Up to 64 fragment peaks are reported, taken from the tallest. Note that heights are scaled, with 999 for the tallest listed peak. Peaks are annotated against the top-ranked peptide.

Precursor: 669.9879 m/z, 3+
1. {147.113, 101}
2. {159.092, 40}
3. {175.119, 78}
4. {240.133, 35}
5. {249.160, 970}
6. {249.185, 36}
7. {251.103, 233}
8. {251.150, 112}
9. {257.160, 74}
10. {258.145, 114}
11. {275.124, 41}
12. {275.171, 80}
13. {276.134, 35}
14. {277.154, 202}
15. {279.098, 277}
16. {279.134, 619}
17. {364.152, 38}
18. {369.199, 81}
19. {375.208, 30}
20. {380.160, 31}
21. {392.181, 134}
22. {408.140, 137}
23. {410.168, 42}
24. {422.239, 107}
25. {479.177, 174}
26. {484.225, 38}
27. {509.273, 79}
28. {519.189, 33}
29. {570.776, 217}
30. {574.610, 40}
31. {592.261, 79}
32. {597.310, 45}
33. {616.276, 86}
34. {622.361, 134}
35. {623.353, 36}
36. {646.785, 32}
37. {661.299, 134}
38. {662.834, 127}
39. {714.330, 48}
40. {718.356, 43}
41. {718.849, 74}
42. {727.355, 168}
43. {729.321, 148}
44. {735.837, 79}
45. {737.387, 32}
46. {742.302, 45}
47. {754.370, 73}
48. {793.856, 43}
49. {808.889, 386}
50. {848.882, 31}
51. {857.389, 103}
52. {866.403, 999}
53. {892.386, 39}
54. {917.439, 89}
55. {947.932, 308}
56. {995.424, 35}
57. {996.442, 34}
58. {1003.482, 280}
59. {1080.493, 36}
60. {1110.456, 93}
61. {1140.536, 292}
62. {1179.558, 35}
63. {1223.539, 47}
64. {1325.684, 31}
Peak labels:
ion	m/z
y1	147.11
a2	249.16
int(YD-CO)	251.10
int(IH)	251.15
y2-H2O	257.16
y2-NH3	258.15
int(HH)	275.12
y2	275.17
int(FQ)	276.13
b2	277.15
int(YD)	279.10
int(YEA)	364.15
y6++	369.20
b3	392.18
int(DYE)	408.14
y3	422.24
int(DYEA)	479.18
y4	509.27
y9++	570.78
y5	622.36
y11++	662.83
y12-H2O++	718.36
y12-NH3++	718.85
y12++	727.36
y6	737.39
b13++	793.86
y13++	808.89
y14-H2O++	857.39
y14++	866.40
y15++	947.93
y8	1003.48
y9	1140.54
Possible identities: {"LYDYEAIHHEDLSFQK": "99%"}
PTMs: none
Elemental formula: C92H130N22O29
Calculated monoisotopic mass: 2006.9374 Da
Explained intensity: 73%
Protein's organism: Homo sapiens
Residues the ladder does not order: A6-I7, H9-E10

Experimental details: Sample: Homo sapiens. Experimental condition: material: peripheral blood mononuclear cell nuclear extract; treatment: none (nuclear proteome); extract: nuclear extract, FASP digest; method: label-free, SAX fractionation; fraction: SAX pH 4. Peptides were fragmented with HCD.